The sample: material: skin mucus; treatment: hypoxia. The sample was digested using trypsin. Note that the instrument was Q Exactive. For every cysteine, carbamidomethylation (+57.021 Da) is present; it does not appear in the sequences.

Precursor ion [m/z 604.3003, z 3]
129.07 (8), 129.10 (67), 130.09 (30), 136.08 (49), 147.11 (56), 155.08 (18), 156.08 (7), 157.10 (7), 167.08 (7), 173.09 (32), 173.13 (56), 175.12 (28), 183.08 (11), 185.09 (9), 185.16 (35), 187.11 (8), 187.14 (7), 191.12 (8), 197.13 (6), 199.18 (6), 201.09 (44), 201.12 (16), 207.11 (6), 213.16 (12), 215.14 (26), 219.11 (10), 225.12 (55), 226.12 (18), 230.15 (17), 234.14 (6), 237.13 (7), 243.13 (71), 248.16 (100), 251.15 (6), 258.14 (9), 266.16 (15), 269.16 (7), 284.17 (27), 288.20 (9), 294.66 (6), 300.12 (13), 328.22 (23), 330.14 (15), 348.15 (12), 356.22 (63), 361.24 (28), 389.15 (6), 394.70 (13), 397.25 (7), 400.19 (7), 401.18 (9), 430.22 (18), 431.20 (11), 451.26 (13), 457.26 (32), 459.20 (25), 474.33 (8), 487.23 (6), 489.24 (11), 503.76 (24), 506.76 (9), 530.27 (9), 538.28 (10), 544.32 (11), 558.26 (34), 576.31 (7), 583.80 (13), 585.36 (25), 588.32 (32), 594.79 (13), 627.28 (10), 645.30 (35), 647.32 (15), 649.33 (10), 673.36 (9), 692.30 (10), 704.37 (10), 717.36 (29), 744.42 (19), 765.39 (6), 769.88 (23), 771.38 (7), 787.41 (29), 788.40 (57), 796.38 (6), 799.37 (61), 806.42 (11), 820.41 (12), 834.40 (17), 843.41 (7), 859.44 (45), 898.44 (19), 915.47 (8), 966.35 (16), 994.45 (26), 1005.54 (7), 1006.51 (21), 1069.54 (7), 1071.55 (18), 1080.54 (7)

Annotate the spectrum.
147.11: y1+ +K
284.17: y2+ +H
397.25: y3+ +L
544.32: y4+ +F
673.36: y5+ +E
787.41: y6+ +N
915.47: y7+ +Q
506.76: y8++ +P
1069.54: y9+ +G
583.80: y10++ +P
459.20: b4+
558.26: b5+ +V
645.30: b6+ +S
799.37: b8+ +PG
400.19: b8++
129.10: y1-H2O+
130.09: y1-NH3+
266.16: y2-H2O+
898.44: y7-NH3+
627.28: b6-H2O+
431.20: a4+
530.27: a5+
771.38: a8+
487.23: internal-SYHV
136.08: immonium Y

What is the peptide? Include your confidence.
1. ASYHVSPGPQNEFLHK: 99%

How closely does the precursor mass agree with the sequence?
Theory gives m/z 604.3006; the error is then -0.4 ppm.

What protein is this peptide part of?
Sulfotransferase (LOC115581377, A0A671U8V1), residues 132 to 147; the same sequence is also encoded elsewhere (other genes: 3).